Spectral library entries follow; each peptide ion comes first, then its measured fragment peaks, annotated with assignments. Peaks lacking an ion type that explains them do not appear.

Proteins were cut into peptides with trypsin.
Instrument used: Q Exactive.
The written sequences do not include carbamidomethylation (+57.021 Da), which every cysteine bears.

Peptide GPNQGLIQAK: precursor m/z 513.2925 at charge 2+
155.081|329 b2
218.150|999 y2
252.099|230 b3-NH3
269.125|415 b3
329.184|292 y3-NH3
346.210|358 y3
459.295|487 y4
629.399|835 y6
Certainty: secure

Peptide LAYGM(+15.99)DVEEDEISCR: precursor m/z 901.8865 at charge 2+
157.133|114 a2
175.119|129 y1
185.129|143 b2
422.182|764 y3
483.152|236 YGM(+15.99)D internal
535.267|185 y4
664.313|198 y5
908.372|180 y7
1037.416|999 y8
1136.485|496 y9
1251.493|443 y10
Certainty: probable